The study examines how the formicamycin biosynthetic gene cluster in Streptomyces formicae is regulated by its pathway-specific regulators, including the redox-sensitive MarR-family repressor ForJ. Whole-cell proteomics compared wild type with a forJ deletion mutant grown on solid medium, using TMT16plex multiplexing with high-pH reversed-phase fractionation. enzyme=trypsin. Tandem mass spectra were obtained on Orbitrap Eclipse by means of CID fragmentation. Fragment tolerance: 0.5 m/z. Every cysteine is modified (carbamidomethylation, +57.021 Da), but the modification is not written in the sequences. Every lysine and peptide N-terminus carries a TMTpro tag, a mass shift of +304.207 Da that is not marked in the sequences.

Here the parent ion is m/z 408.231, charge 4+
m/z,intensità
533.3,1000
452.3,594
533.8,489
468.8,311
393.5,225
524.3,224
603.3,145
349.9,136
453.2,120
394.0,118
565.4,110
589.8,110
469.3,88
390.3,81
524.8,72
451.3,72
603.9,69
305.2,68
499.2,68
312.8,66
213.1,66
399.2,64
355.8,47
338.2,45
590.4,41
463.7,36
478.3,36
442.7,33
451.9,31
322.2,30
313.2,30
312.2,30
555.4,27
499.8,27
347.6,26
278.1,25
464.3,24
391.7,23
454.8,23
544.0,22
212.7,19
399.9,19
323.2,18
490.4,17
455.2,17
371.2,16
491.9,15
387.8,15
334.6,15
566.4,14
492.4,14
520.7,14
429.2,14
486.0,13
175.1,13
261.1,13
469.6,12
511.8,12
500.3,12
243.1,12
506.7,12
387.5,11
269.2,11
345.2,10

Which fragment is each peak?
ion	m/z
y2 +HR	312.2
y7++	468.8
y8++ +E	533.3
y9++ +I	589.8
y9+++	394.0
b1 +F	452.3
b2 +I	565.4
b7++	603.3
y8-H2O++	524.3
b1 iso1	453.2
b2 iso1	566.4

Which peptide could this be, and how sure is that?
FIEERPELHR
Match probability: 98%

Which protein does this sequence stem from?
CDP-glycosylpolyol phosphate:glycosylpolyol glycosylpolyolphosphotransferase (KY5_3162c, A0A291Q8Q4), residues 238 to 247.